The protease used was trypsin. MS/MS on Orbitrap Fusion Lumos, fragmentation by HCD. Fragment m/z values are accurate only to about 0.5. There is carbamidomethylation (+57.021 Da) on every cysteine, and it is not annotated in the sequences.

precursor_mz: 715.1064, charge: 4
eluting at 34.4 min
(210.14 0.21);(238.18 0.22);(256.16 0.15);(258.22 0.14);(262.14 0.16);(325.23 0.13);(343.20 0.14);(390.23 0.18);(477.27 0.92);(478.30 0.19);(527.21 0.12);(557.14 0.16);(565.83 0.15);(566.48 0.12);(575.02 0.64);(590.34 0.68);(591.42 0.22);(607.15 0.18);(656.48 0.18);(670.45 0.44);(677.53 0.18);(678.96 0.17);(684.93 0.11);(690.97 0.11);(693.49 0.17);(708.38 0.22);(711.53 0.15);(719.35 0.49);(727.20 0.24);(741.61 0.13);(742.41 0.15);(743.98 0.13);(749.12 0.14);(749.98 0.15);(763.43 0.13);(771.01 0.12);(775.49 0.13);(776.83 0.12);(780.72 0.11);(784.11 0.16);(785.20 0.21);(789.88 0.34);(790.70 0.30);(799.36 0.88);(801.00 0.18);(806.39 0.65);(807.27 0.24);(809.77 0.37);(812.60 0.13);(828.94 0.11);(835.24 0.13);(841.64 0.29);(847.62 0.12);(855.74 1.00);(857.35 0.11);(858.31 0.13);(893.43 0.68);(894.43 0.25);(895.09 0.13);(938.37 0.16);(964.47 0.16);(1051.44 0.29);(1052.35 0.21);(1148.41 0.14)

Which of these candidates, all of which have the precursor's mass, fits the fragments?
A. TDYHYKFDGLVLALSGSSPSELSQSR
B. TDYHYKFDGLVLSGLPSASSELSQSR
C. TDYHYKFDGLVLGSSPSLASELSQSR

Choice B, TDYHYKFDGLVLSGLPSASSELSQSR. Matched b and y ions per candidate: 15 for A, 19 for B and 15 for C.

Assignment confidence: 0.99
Peak identities: y(2) 262.14; y(3) 390.23; y(4) 477.27; y(5) 590.34; y(6) 719.35; y(7) 806.39; y(8) 893.43; y(9) 964.47; y(10) 1051.44; y(11) 1148.41; y(11)^2+ 575.02; y(16)^2+ 809.77; b(11)^2+ 670.45; b(14)^2+ 799.36; b(15)^2+ 855.74; b(14)-H2O^2+ 789.88; b(7)-NH3 or b(17)-H2O^2+ 938.37; y(5) iso1 591.42; y(7) iso1 807.27; y(10) iso1 1052.35